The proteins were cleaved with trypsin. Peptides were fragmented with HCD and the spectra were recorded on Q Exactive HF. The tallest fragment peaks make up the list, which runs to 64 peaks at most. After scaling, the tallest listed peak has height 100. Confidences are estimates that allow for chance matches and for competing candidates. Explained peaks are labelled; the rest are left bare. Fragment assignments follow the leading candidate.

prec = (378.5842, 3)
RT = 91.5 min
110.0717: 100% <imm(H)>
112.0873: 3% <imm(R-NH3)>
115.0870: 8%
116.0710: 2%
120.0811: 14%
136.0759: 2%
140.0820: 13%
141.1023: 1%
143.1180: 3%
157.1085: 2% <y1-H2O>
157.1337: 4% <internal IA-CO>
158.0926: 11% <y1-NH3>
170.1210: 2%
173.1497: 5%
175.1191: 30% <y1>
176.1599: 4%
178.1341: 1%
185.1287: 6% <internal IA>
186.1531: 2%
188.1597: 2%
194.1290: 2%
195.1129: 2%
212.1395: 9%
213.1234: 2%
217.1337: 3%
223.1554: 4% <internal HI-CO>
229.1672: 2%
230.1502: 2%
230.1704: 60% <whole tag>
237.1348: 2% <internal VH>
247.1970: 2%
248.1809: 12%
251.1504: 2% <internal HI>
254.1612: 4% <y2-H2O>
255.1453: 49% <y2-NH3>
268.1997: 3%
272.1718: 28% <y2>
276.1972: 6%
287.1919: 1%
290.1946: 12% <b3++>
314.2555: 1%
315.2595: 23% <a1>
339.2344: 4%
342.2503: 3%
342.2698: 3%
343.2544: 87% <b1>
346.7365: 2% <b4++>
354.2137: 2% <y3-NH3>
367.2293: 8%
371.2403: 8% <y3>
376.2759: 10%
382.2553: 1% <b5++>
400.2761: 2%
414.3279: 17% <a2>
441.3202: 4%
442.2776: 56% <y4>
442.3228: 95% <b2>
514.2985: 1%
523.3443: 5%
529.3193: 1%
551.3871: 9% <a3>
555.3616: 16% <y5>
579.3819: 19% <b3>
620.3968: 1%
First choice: [+229.1629]-LVHIAVPR (confidence 99%)
Calculated monoisotopic mass: 1132.7284 Da
Error: +2.1 ppm
Intensity explained: 81%
Cleavages seen: 7 of 7
Precursor neutral mass: 1132.731 Da
Residues whose order the peaks leave open: none